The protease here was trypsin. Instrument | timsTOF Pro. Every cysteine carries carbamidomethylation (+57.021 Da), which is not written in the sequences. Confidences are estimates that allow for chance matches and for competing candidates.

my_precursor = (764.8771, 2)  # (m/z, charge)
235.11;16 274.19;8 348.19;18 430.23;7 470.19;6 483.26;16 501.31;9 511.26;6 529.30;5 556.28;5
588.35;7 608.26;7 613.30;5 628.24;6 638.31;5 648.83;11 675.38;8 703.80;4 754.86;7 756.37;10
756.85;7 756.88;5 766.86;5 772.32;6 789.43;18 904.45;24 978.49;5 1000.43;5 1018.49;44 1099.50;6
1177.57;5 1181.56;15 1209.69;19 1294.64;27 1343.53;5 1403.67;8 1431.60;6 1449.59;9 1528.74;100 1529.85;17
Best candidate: YAIYNDNSSGGIVR
Confidence: 0.99
Could also be: none close
Formula: C66H101N19O23; Monoisotopic mass: 1527.7318 Da; Intensity explained: 67%; Backbone bonds with an ion: 9 of 13; Protein match: Proteasome subunit beta type-6, putative (PBANKA_0832600, A0A509AJG6); Protein positions: 239-252; Taxon: Plasmodium berghei; Neutral mass: 1527.740 Da; Order taken from the database: Y1-A2, G10-I12, V13-R14
Marked peaks: {"274.19": "y2+", "501.31": "y5+", "588.35": "y6+", "675.38": "y7+", "789.43": "y8+", "904.45": "y9+", "1018.49": "y10+", "1181.56": "y11+", "1294.64": "y12+", "235.11": "b2+", "348.19": "b3+", "511.26": "b4+", "608.26": "b5-NH3+", "483.26": "a4+", "756.37": "p-NH3++", "1528.74": "p+"}